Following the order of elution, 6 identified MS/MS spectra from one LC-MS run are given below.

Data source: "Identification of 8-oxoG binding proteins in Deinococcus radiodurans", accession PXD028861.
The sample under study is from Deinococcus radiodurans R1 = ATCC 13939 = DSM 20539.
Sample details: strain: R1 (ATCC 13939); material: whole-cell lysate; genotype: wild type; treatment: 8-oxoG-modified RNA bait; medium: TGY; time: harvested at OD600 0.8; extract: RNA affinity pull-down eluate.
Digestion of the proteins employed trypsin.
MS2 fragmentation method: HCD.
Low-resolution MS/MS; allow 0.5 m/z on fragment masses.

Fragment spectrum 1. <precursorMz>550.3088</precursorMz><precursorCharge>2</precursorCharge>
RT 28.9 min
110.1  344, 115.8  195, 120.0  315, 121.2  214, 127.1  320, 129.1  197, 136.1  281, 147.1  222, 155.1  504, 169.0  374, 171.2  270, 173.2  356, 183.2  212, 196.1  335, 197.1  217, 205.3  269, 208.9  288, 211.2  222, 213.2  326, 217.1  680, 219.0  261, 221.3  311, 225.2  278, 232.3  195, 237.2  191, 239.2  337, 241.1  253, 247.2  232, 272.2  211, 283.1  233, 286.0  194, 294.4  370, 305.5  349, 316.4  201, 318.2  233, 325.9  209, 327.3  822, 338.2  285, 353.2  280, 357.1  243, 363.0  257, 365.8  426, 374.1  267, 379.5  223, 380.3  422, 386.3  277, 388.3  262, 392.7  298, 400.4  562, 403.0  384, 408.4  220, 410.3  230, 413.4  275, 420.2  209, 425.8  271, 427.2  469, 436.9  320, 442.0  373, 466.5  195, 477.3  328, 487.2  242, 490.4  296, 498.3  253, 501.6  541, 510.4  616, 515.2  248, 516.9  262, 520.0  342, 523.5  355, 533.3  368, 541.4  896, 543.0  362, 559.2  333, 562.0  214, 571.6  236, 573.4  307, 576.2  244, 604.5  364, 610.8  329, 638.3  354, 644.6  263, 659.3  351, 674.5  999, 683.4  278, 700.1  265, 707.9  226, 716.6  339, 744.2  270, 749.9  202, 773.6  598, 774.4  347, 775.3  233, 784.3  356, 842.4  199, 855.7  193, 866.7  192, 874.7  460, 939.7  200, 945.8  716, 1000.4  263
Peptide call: GPATVTGQQLK, high
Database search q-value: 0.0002
Residues whose order the peaks leave open: G1-P2, G7-Q8, Q9-L10
Peak assignments: 674.5 y6, 541.4 precursor-H2O²⁺, 327.3 b4, 945.8 y9, 773.6 y7, 155.1 b2, 874.7 y8, 127.1 a2, 573.4 y5, 388.3 y3, 147.1 y1, 408.4 b5-H2O

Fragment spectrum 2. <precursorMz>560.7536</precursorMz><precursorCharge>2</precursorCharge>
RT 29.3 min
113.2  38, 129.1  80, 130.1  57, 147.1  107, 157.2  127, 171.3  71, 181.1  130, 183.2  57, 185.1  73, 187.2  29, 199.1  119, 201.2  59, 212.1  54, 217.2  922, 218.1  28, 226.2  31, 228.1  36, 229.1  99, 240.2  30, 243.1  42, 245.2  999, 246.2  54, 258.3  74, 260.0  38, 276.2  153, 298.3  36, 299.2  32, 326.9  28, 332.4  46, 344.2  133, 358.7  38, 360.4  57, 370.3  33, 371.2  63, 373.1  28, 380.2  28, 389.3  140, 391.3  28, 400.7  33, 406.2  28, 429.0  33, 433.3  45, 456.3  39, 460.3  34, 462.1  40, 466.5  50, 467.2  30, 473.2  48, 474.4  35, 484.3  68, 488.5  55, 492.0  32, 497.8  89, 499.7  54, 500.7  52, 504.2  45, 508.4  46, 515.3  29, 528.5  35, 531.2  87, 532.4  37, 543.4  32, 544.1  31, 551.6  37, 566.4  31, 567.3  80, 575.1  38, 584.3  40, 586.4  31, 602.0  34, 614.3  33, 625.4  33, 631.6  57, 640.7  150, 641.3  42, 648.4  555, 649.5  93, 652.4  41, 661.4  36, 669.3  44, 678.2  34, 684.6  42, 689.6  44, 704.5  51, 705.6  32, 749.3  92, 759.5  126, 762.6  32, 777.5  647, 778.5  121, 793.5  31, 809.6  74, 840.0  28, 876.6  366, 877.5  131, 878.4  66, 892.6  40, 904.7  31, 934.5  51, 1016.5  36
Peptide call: DEVESGDIEK, high
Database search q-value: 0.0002
Residues whose order the peaks leave open: D1-E2, S5-D7
Peak assignments: 245.2 b2, 217.2 a2, 777.5 y7, 648.4 y6, 876.6 y8, 276.2 y2, 389.3 y3, 344.2 b3, 877.5 y8 iso1, 759.5 y7-H2O, 778.5 y7 iso1, 147.1 y1, 649.5 y6 iso1, 129.1 y1-H2O, 473.2 b4

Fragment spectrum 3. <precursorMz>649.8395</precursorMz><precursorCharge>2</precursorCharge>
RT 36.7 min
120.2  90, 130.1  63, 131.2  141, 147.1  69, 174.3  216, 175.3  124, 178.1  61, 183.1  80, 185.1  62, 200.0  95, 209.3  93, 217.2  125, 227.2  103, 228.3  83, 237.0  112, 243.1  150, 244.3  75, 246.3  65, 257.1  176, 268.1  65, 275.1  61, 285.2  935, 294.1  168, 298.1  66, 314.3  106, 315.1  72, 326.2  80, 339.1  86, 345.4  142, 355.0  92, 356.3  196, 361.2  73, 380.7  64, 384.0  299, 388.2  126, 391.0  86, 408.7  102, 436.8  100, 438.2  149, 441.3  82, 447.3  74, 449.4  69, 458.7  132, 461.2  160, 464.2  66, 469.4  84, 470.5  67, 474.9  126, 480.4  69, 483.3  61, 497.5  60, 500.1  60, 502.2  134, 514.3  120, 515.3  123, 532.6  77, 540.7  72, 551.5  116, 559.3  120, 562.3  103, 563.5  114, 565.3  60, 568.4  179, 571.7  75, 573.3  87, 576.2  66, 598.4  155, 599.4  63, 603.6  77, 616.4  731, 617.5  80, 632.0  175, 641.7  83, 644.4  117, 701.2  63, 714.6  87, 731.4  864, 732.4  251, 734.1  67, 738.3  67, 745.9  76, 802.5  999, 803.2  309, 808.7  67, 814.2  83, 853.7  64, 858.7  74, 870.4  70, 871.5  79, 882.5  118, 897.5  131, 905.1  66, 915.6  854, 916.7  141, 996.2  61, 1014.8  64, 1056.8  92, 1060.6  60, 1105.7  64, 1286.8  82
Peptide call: VGQVIADGPASER, high
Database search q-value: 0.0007
Residues whose order the peaks leave open: V1-Q3, P9-A10, S11-R13
Peak assignments: 802.5 y8, 285.2 b3, 731.4 y7, 915.6 y9, 616.4 y6, 732.4 y7 iso1, 356.3 a4, 568.4 b6, 257.1 a3, 598.4 y6-H2O, 916.7 y9 iso1, 897.5 y9-H2O, 559.3 y5, 391.0 y3, 469.4 a5, 617.5 y6 iso1, 480.4 b5-NH3, 268.1 b3-NH3, 497.5 b5

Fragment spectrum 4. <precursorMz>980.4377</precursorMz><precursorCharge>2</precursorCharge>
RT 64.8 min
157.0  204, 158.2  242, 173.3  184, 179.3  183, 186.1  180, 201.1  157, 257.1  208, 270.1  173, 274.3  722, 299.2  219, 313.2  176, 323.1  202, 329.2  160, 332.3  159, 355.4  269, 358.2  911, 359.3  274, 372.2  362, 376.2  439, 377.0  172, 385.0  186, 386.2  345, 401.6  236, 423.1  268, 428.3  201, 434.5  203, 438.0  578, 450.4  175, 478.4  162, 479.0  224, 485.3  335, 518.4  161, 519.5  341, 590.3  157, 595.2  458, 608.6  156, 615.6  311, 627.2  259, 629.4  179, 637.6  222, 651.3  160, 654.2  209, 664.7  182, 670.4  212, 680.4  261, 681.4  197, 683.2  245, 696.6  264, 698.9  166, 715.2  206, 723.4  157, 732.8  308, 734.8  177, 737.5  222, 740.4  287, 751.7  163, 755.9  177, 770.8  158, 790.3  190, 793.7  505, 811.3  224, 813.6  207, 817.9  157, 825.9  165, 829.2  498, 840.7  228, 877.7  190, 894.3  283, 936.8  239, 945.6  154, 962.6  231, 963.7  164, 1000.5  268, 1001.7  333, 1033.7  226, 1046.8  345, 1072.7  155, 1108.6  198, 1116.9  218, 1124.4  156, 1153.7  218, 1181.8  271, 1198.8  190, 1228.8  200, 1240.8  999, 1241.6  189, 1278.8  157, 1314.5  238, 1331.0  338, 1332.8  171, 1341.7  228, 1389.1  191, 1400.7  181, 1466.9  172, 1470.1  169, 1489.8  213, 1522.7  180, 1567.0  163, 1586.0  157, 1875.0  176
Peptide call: NAGDQSFSGSTDLYAGDVR, fairly high
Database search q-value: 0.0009
Residues whose order the peaks leave open: N1-A2, G3-D4, Q5-F7, G9-D12, Y14-D17, V18-R19
Peak assignments: 1240.8 y12, 358.2 b4, 274.3 y2, 793.7 y7, 359.3 b4 iso1, 680.4 y6, 158.2 a2 or y1-NH3, 1153.7 y11, 428.3 y4-H2O, 790.3 b8-NH3, 186.1 b2

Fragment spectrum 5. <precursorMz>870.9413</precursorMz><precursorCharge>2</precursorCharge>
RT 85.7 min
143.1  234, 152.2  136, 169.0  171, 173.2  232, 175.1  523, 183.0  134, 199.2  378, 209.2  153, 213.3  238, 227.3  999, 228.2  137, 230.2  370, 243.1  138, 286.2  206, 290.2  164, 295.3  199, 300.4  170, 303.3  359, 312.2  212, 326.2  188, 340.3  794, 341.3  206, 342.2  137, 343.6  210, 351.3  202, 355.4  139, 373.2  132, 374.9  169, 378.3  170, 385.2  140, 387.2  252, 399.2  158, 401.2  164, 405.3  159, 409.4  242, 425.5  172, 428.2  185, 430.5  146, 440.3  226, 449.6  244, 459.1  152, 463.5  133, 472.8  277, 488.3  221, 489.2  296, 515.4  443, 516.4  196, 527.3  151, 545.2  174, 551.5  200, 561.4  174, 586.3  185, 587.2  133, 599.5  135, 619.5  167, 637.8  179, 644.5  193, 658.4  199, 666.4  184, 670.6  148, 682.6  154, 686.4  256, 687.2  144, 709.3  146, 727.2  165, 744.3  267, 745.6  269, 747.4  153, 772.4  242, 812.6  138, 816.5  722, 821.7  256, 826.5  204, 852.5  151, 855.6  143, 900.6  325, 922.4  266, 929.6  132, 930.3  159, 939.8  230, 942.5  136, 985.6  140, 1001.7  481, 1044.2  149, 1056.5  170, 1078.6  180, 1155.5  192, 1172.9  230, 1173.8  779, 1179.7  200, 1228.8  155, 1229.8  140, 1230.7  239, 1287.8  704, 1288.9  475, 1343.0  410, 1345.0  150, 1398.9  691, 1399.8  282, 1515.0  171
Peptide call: TAGLPENEIAALEEGAR, high
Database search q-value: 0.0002
Residues whose order the peaks leave open: T1-A2, E6-E8, A11-L12, G15-A16
Peak assignments: 816.5 y8, 1398.9 y13, 175.1 y1, 230.2 b3, 303.3 y3, 1399.8 y13 iso1, 745.6 y7, 173.2 b2, 440.3 b5, 551.5 b6-H2O, 666.4 b7-NH3, 561.4 y5, 812.6 b8, 929.6 y9

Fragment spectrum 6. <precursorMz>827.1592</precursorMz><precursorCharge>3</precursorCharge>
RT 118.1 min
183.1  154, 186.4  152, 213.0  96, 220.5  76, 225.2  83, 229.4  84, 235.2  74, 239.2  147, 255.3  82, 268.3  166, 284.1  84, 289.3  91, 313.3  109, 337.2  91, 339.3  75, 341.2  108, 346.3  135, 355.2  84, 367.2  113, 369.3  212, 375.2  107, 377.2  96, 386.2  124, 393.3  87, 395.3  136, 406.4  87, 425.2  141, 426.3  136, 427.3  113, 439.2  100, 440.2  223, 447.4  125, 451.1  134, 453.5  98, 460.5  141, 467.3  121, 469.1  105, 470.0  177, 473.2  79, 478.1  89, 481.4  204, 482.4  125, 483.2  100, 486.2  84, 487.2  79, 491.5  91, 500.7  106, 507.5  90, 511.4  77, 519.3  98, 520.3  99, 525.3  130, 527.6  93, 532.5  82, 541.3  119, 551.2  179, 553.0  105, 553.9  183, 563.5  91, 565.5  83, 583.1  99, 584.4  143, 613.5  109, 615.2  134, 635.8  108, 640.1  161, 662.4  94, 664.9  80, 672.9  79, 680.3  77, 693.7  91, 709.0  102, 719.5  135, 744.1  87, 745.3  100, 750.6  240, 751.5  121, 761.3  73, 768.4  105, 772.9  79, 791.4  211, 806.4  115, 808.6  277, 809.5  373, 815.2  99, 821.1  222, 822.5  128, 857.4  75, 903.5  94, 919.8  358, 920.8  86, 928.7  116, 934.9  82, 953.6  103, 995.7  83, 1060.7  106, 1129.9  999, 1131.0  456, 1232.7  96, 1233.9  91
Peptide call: AALGLVGSVPAVESVPLPGLVLAPPR, fairly high
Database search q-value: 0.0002
Residues whose order the peaks leave open: A1-G4, L5-V6, G7-V9, P10-E13, S14-V15, P16-L17, G19-L22, P24-R26
Peak assignments: 1129.9 y11, 1131.0 y11 iso1, 919.8 y9, 440.2 y4, 369.3 y3, 525.3 b6, 822.5 y8, 313.3 b4, 768.4 b9, 583.1 b13²⁺, 920.8 y9 iso1